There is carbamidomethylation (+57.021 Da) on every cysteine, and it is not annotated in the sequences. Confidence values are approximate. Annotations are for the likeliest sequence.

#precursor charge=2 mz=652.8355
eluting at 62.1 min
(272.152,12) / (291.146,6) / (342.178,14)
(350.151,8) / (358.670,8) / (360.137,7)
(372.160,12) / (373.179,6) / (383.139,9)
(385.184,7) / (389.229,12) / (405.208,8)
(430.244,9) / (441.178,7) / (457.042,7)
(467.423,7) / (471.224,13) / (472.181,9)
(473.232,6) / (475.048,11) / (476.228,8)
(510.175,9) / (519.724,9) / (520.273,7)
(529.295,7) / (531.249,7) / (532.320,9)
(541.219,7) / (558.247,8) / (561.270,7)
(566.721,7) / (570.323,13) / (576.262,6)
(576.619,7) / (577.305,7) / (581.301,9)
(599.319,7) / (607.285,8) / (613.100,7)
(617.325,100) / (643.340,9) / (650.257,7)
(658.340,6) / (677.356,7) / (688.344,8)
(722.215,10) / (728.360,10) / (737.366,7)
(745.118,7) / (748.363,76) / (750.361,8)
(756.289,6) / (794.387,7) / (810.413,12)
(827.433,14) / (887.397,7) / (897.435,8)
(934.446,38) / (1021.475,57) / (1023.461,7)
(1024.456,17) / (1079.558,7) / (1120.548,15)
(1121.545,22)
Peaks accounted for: y3 +LEK at 389.229 | y4 +M at 520.273 | y5 +P at 617.325 | y6 +M at 748.363 | y7 +W at 934.446 | y8 +S at 1021.475 | y9 +V at 1120.548 | b6 at 688.344 | y5-H2O at 599.319 | internal-MPM at 360.137 | internal-PMLE at 471.224
Match: LAVSWMPMLEK
Confidence in the match: very high
Competing matches: nothing close
Molecular formula: C60H97N13O15S2 | Calculated monoisotopic mass: 1303.6669 Da | Intensity explained: 43% | Cleavages seen: 7 of 10 | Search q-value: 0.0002 | Termini: one end was not made by the enzyme

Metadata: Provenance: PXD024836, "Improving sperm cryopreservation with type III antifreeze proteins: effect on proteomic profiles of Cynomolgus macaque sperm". Sample conditions: organism: Macaca fascicularis; material: sperm. Proteins were cut into peptides with trypsin. Acquisition was done on timsTOF Pro.